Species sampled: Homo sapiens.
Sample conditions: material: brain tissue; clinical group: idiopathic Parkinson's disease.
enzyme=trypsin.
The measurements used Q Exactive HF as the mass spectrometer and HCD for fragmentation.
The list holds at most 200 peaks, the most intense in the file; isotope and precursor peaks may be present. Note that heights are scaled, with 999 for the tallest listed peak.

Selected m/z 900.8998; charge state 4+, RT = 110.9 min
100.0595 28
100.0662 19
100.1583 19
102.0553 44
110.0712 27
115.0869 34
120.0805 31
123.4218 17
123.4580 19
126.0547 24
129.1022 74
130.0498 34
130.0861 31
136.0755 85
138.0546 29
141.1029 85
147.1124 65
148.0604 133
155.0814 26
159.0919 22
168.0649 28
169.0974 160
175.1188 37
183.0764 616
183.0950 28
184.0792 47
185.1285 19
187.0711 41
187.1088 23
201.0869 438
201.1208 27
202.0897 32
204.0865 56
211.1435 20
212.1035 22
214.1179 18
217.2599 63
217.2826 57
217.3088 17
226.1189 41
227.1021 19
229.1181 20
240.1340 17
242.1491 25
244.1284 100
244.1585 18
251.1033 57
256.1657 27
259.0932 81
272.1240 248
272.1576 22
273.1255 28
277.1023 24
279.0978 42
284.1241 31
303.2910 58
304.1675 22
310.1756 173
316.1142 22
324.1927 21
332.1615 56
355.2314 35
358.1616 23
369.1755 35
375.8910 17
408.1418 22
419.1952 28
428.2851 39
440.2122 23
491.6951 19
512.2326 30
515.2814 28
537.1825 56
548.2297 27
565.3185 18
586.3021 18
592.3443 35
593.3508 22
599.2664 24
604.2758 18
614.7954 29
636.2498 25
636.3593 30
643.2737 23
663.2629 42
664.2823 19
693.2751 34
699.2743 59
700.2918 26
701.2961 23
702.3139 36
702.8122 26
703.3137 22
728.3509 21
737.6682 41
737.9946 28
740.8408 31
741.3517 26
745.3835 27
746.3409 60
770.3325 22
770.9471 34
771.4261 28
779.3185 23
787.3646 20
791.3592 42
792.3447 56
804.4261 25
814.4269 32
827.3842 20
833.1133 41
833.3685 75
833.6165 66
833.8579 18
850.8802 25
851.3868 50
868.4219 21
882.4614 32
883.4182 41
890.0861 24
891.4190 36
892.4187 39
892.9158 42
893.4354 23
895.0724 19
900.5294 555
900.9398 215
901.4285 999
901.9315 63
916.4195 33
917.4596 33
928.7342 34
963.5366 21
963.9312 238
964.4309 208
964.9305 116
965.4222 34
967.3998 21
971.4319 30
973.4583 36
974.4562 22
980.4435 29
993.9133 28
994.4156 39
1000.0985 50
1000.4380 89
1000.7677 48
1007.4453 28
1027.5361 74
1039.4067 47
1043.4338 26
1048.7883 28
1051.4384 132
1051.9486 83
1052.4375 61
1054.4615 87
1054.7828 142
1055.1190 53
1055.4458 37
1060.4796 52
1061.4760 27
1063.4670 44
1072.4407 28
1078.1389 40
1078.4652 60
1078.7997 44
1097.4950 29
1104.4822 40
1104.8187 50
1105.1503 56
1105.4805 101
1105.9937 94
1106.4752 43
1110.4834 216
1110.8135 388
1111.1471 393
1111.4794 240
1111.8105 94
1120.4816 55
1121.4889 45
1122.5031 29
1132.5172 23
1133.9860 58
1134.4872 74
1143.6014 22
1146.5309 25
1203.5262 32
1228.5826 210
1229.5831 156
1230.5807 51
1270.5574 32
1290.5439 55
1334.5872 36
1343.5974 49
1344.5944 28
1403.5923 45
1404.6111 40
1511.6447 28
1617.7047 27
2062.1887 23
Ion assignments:
102.0553: a_1
110.0712: immonium H
120.0805: immonium F
129.1022: y_1-H2O
130.0498: b_1
130.0861: y_1-NH3
136.0755: immonium Y
141.1029: internal AP-CO
147.1124: y_1
155.0814: internal GP
169.0974: internal AP
183.0764: b_2-H2O
184.0792: b_2-H2O M+1
187.0711: internal GE
201.0869: b_2
202.0897: b_2 M+1
212.1035: internal GPG
226.1189: internal AGP
227.1021: internal EP
240.1340: internal AAP
244.1284: a_3
251.1033: internal YS
272.1240: b_3
273.1255: b_3 M+1
279.0978: internal DY
284.1241: internal PGE
310.1756: y_2
332.1615: internal PAY
369.1755: b_4
419.1952: internal PAYS
440.2122: b_5
512.2326: y_4
599.2664: y_5
614.7954: y_12 2+
663.2629: internal PAYSED
699.2743: internal PEYGHD
740.8408: y_14 2+
746.3409: y_6
833.1133: y_33 4+
833.3685: y_33 4+ M+1
833.6165: y_33 4+ M+2
850.8802: y_16 2+
851.3868: y_16 2+ M+1
963.9312: y_18 2+
964.4309: y_18 2+ M+1
964.9305: y_18 2+ M+2
973.4583: y_9
974.4562: y_9 M+1
1000.0985: y_30 3+
1000.4380: y_30 3+ M+1
1000.7677: y_30 3+ M+2
1054.4615: y_31 3+
1060.4796: y_10
1061.4760: y_10 M+1
1078.1389: y_32 3+
1078.4652: y_32 3+ M+1
1078.7997: y_32 3+ M+2
1110.4834: y_33 3+
1110.8135: y_33 3+ M+1
1111.1471: y_33 3+ M+2
1111.4794: y_33 3+ M+3
1120.4816: b_23-H2O 2+
1133.9860: y_22 2+
1134.4872: y_22 2+ M+1
1228.5826: y_12
1229.5831: y_12 M+1
1230.5807: y_12 M+2
1334.5872: b_14
1343.5974: y_13
1344.5944: y_13 M+1
What it could be:
  (ac)-SAAPAYSEDKGGSAGPGEPEYGHDPASGGIFSSDYK - very likely, 90%
PTMs: acetylation on the N-terminus; Chemical formula: C156H222N40O59; Share of listed intensity explained: 50%; Bonds covered: 19 of 35; Residues the ladder does not order: S7-A14, G15-E18, P19-E20, Y21-G22, P25-A26, G28-I30, S33-D34